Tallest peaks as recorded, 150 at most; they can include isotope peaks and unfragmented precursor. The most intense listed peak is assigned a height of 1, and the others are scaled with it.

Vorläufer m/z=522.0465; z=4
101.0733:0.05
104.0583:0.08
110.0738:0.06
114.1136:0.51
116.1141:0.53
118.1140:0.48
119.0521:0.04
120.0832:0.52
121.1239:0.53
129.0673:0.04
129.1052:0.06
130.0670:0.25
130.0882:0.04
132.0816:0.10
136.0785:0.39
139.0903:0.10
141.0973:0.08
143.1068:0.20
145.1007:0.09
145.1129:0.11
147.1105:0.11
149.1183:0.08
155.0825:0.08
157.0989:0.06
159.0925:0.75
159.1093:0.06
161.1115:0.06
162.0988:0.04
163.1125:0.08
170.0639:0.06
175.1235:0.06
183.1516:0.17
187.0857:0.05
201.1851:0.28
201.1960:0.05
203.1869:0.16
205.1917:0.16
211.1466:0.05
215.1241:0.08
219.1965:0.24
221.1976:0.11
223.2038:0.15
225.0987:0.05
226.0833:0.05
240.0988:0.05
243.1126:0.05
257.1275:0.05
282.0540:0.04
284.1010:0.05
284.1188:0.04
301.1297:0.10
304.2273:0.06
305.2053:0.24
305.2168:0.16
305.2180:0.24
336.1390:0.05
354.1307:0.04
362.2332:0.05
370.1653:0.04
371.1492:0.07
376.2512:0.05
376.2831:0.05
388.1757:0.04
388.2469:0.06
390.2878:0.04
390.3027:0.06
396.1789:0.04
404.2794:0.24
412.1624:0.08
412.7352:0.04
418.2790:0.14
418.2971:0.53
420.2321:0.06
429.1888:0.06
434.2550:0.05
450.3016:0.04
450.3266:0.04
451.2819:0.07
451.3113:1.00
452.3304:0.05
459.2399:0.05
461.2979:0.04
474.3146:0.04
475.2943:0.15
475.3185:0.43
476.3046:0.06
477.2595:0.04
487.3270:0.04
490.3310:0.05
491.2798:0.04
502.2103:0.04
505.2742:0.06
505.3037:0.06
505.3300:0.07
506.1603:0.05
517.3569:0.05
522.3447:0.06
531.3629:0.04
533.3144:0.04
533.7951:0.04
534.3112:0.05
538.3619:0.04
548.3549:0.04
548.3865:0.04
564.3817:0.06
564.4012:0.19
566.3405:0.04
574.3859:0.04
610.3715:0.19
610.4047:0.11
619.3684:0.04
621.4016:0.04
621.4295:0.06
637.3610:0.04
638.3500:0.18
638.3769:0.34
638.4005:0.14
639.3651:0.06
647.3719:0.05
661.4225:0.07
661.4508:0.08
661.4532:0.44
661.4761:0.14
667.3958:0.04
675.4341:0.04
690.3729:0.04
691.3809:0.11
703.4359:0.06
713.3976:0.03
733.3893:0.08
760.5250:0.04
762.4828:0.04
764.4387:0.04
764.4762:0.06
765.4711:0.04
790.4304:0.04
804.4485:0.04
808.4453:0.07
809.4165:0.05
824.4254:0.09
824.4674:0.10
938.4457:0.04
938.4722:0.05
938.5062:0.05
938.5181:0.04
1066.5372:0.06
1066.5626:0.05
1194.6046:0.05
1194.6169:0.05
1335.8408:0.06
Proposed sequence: [+304.2054]-LGYWNQQMVPIK[+304.2054]
Probability correct: 99%
Mass error: -6.4 ppm | Matched intensity: 36% | Backbone bonds with an ion: 11 of 11 | Protein match: Transcription elongation factor SPT5 (SUPT5H, A0ABI7X3F3) | Protein positions: 247-258 | Taxon: Felis catus | Observed mass: 2084.157 Da
Identified fragments:
* 451.3113 = y1
* 564.4012 = y2
* 661.4532 = y3
* 760.5250 = y4
* 418.2971 = b1
* 475.3185 = b2
* 638.3769 = b3
* 824.4674 = b4
* 938.5062 = b5
* 1066.5626 = b6
* 1194.6169 = b7
* 390.3027 = a1
* 429.1888 = internal-WNQ
* 502.2103 = internal-NQQM
* 136.0785 = imm Y
* 159.0925 = imm W
* 114.1136 = reporter
* 116.1141 = reporter
* 118.1140 = reporter

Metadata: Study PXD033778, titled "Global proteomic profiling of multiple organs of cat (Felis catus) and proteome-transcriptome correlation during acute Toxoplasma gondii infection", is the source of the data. Source species: Felis catus. Experimental condition: time: 7 days post-infection. Cleaved with trypsin. MS used: TripleTOF 5600.